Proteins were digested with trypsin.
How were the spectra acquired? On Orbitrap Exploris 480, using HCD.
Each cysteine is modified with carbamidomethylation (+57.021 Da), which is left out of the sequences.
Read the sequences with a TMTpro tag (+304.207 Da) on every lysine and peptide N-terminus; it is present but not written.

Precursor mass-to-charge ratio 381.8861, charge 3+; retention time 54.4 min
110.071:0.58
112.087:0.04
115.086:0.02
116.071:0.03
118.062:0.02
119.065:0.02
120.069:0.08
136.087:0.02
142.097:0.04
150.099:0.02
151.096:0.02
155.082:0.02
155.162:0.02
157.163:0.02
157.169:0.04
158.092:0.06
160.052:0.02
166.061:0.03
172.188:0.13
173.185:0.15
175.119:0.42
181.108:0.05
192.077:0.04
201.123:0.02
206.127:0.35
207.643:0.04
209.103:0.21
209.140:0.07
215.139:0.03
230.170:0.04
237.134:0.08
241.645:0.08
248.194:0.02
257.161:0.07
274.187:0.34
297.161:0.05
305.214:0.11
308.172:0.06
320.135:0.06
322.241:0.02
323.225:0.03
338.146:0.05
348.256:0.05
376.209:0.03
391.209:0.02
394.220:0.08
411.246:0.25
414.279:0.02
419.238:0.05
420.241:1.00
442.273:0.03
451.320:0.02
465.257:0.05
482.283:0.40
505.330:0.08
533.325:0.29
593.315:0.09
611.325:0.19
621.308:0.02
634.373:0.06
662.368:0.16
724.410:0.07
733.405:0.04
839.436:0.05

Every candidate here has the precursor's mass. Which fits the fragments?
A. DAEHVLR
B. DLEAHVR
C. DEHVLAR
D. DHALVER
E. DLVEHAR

Result: B, DLEAHVR. The b and y ion matches total 3 for A, 12 for B, 3 for C, 3 for D and 5 for E.

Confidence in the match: confident
Peak labels:
Imm-H	110.071
Imm-R-NH3	112.087
y1-NH3	158.092
y1	175.119
int. AH-CO	181.108
y3^2	206.127
int. AH	209.103
int. HV-CO	209.140
int. HV	237.134
y4^2	241.645
y2-NH3	257.161
y2	274.187
y5-H2O^2	297.161
tag ion	305.214
int. AHV	308.172
int. EAH-H2O	320.135
int. EAH	338.146
p-NH3^3	376.209
y3-NH3	394.220
y3	411.246
b1	420.241
y4-NH3	465.257
y4	482.283
a2	505.330
b2	533.325
y5-H2O	593.315
y5	611.325
a3	634.373
b3	662.368
y6	724.410
b4	733.405